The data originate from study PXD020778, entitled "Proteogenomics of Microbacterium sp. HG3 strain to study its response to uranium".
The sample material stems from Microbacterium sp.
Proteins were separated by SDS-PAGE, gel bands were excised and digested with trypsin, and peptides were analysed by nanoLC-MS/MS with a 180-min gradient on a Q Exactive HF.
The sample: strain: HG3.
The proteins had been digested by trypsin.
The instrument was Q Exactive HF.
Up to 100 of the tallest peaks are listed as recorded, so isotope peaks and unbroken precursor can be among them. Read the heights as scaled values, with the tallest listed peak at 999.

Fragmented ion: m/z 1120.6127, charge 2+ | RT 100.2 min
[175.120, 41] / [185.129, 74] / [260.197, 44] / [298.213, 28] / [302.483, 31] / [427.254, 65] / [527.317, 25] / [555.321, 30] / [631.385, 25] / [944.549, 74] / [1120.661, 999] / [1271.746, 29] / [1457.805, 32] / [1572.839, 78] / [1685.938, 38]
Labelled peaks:
260.197: y2 +LK
631.385: y6
944.549: y9 +ALE
1271.746: y12 +AQK
1457.805: y14 +AD
1572.839: y15 +D
1685.938: y16 +L
185.129: b2 +AL
298.213: b3 +I
427.254: b4 +E
555.321: b5 +Q
Call: ALIEQLDADAQKALEANSVLK - 99%
Modifications: none
Formula: C97H166N26O34
Theoretical neutral mass: 2239.2060 Da
Bond coverage: 10 of 20
Observed mass: 2239.211 Da
Order not fixed by the main ion series: A1-L2, A8-D9, A10-K12, A13-E15, A16-V19, L20-K21